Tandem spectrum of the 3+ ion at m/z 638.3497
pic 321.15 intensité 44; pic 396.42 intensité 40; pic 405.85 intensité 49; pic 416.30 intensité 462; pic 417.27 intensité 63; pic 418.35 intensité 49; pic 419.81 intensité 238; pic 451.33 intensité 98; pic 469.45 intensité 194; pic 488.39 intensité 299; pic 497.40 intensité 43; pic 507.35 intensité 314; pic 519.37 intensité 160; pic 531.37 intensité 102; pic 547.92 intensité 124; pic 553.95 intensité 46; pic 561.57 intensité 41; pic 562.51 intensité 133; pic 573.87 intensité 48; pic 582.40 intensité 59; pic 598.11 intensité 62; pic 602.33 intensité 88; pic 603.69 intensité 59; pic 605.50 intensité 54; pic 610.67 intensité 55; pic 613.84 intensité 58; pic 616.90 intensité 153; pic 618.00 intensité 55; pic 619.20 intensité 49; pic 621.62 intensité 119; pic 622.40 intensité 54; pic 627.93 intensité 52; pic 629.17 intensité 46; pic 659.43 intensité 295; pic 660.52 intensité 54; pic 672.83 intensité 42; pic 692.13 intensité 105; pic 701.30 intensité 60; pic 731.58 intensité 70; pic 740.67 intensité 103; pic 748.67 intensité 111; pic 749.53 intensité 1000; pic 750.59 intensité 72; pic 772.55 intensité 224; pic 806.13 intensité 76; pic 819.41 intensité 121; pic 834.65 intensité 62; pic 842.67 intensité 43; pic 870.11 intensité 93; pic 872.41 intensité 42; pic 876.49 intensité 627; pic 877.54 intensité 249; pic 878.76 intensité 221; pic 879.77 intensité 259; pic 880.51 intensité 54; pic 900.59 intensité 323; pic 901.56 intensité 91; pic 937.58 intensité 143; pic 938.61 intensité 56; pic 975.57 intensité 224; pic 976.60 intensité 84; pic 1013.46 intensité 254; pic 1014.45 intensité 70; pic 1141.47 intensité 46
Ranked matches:
- (tmtpro)-LIAGIQHGC(cam)QDIGAR (confidence 0.99)
Mods: a TMTpro tag on the N-terminus and carbamidomethylation on C9
Formula: C75[13C]7H138N24[15N]2O24S
Matched intensity: 59%
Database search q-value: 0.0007
From protein: Inosine-5'-monophosphate dehydrogenase 1 (IMPDH1, P20839)
Protein positions: 460-474
Species: Homo sapiens
Measured neutral mass: 1912.027 Da
Specificity: one end was not made by the enzyme
Order taken from the database: I2-A3, G4-I5, C9-D11
Identified fragments:
pic 321.15 intensité 44 (n/a); pic 396.42 intensité 40 (n/a); pic 405.85 intensité 49 (n/a); pic 416.30 intensité 462 (y(4)+); pic 417.27 intensité 63 (y(4)+ M+1); pic 418.35 intensité 49 (n/a); pic 419.81 intensité 238 (n/a); pic 451.33 intensité 98 (n/a); pic 469.45 intensité 194 (n/a); pic 488.39 intensité 299 (n/a); pic 497.40 intensité 43 (n/a); pic 507.35 intensité 314 (y(9)++); pic 519.37 intensité 160 (b(7)++); pic 531.37 intensité 102 (b(2)+ or y(5)+); pic 547.92 intensité 124 (b(8)++); pic 553.95 intensité 46 (n/a); pic 561.57 intensité 41 (n/a); pic 562.51 intensité 133 (y(10)-H2O++); pic 573.87 intensité 48 (n/a); pic 582.40 intensité 59 (n/a); pic 598.11 intensité 62 (n/a); pic 602.33 intensité 88 (b(3)+); pic 603.69 intensité 59 (n/a); pic 605.50 intensité 54 (n/a); pic 610.67 intensité 55 (n/a); pic 613.84 intensité 58 (n/a); pic 616.90 intensité 153 (n/a); pic 618.00 intensité 55 (n/a); pic 619.20 intensité 49 (n/a); pic 621.62 intensité 119 (n/a); pic 622.40 intensité 54 (n/a); pic 627.93 intensité 52 (n/a); pic 629.17 intensité 46 (n/a); pic 659.43 intensité 295 (b(4)+ or y(6)+); pic 660.52 intensité 54 (n/a); pic 672.83 intensité 42 (n/a); pic 692.13 intensité 105 (b(10)++ or y(13)++); pic 701.30 intensité 60 (n/a); pic 731.58 intensité 70 (n/a); pic 740.67 intensité 103 (n/a); pic 748.67 intensité 111 (y(14)++); pic 749.53 intensité 1000 (b(11)++); pic 750.59 intensité 72 (n/a); pic 772.55 intensité 224 (b(5)+); pic 806.13 intensité 76 (b(12)++); pic 819.41 intensité 121 (y(7)+); pic 834.65 intensité 62 (b(13)++); pic 842.67 intensité 43 (n/a); pic 870.11 intensité 93 (b(14)++); pic 872.41 intensité 42 (n/a); pic 876.49 intensité 627 (y(8)+); pic 877.54 intensité 249 (y(8)+ M+1); pic 878.76 intensité 221 (n/a); pic 879.77 intensité 259 (n/a); pic 880.51 intensité 54 (n/a); pic 900.59 intensité 323 (b(6)+); pic 901.56 intensité 91 (b(6)+ M+1); pic 937.58 intensité 143 (n/a); pic 938.61 intensité 56 (n/a); pic 975.57 intensité 224 (n/a); pic 976.60 intensité 84 (n/a); pic 1013.46 intensité 254 (y(9)+); pic 1014.45 intensité 70 (y(9)+ M+1); pic 1141.47 intensité 46 (y(10)+)

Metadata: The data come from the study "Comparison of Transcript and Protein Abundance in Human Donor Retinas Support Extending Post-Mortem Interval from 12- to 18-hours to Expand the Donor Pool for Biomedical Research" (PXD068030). Source organism: Homo sapiens. Enzyme used for proteolysis: trypsin. Recorded with CID fragmentation (instrument: Orbitrap Eclipse). The fragment scans are low resolution (about ±0.5 m/z).